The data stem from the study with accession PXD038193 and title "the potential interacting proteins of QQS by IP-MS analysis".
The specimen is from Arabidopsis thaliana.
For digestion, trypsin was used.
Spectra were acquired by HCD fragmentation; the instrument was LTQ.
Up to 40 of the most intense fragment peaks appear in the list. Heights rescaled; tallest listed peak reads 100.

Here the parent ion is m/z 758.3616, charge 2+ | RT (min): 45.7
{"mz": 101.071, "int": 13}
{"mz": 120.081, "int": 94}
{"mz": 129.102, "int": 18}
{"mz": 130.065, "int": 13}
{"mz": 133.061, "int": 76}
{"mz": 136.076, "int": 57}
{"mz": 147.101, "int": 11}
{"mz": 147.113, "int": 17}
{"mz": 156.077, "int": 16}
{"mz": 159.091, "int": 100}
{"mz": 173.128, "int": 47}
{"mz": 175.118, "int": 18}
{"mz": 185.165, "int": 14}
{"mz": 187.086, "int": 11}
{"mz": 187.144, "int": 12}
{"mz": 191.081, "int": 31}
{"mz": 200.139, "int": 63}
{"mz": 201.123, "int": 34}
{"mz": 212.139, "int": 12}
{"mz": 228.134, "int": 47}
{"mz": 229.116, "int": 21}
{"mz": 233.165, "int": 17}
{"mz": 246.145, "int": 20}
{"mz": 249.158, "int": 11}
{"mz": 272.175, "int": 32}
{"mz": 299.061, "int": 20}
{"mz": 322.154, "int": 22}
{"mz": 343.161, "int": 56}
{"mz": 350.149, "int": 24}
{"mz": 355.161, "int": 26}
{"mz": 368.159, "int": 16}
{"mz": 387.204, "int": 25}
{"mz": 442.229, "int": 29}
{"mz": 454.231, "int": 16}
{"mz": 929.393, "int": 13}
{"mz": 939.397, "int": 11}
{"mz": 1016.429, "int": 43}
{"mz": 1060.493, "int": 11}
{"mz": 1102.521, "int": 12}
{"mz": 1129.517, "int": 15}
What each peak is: immonium Q at 101.071; y1-H2O at 129.102; immonium Y at 136.076; y1 at 147.113; immonium W at 159.091; a2 at 173.128; b2 at 201.123; b3 at 387.204; y7 at 929.393; y8 at 1016.429; y9 at 1129.517
Shortlist:
1) SIWISYW[+31.9898]SQADK 35%
Precursor neutral mass: 1514.709 Da